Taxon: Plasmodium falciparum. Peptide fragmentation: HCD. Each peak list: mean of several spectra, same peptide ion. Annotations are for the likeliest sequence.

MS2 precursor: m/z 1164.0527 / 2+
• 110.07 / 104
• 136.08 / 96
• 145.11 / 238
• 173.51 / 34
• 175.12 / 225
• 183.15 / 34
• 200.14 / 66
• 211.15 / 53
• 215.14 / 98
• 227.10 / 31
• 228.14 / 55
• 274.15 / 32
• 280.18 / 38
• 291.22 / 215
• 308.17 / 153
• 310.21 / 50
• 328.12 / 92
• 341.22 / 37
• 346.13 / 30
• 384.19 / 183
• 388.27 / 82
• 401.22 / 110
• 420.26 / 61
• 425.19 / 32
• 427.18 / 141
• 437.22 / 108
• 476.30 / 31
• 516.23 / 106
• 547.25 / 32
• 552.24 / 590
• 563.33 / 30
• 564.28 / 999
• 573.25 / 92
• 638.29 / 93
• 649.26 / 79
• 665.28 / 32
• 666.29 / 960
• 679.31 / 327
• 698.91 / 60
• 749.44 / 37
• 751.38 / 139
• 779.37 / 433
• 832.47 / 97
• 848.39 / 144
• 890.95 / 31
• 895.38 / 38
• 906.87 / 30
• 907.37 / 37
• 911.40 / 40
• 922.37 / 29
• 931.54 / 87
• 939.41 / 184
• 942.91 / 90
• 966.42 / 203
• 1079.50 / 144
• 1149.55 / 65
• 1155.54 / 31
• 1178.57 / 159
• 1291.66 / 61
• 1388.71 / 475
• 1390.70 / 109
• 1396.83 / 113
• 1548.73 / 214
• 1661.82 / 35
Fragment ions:
136.08	Y immonium
145.11	tag ion
175.12	y1
183.15	PI-CO internal
200.14	NI-CO internal
211.15	PI internal
227.10	PE internal
228.14	NI internal
280.18	a1
308.17	b1
310.21	PIV internal
384.19	y3-NH3
401.22	y3
437.22	b2
547.25	y4-NH3
552.24	b3
564.28	y4
638.29	a4
649.26	b4-NH3
666.29	b4
679.31	y5
751.38	a5
779.37	b5
895.38	y7
911.40	a6
922.37	b6-NH3
939.41	b6
966.42	y8
1079.50	y9
1149.55	b8
1155.54	p-NH3^2
1178.57	y10
1291.66	y11
1388.71	y12
1548.73	y13
1661.82	y14
Proposed sequence: [iTRAQ4plex]-YEDNIC[Carbamidomethyl]PIVIATDDYPER (99%)
Elemental formula: C99[13C]3H155N24[15N]O35S; Calculated mass: 2326.0909 Da; Matched intensity: 76%